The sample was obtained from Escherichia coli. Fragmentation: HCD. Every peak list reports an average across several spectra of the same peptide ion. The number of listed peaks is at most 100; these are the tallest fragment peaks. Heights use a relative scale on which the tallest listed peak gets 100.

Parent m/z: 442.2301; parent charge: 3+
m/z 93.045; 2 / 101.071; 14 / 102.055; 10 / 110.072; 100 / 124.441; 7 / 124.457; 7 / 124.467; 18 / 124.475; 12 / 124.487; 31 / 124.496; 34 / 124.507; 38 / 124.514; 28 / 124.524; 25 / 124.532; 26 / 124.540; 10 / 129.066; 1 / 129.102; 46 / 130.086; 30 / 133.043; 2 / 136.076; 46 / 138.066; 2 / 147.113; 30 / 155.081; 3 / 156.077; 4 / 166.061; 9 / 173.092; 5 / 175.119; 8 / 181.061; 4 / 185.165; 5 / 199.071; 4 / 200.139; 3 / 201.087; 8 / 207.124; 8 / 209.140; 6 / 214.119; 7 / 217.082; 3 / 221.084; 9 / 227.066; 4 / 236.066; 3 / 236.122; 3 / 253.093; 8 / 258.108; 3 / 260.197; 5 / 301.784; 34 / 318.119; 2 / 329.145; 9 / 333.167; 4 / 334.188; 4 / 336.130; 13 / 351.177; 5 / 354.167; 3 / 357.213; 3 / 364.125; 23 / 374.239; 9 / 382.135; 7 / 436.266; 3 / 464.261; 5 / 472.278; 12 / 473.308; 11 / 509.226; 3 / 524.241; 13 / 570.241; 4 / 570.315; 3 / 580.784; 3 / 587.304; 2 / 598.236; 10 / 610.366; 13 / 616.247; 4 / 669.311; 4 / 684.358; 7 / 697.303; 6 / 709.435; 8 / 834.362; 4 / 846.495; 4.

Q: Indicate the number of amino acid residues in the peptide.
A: Peptide length = 11 residues.

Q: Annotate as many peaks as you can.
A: y1 147.113 | y2 260.197 | y3 374.239 | y4 473.308 | y5 610.366 | y6 709.435 | y7 846.495 | y8^2 472.278 | b3 382.135 | b5 616.247 | y1-H2O 129.102 | y1-NH3 130.086 | y3-NH3 357.213 | b2-H2O 227.066 | b3-H2O 364.125 | b5-H2O 598.236 | b6-H2O 697.303 | b7-H2O 834.362 | b9-H2O^2 524.241 | b10-H2O^2 580.784 | a1 102.055 | a2 217.082 | internal-PHV 334.188 | internal-HVN 351.177 | internal-HVNI 464.261 | internal-PHVHV 570.315 | internal-PHVHVN 684.358 | immonium H 110.072

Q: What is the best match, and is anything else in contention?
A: EDHPHVHVNIK, very strong

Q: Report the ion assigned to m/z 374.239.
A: The peak at m/z 374.239 is assigned to y3, which represents the last 3 residues (NIK), charge 1+.

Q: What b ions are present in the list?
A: b3 and b5.

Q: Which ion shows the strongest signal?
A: Peak m/z 110.072 -> immonium H: the immonium ion of histidine.

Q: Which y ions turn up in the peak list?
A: y1, y2, y3, y4, y5, y6, y7 and y8.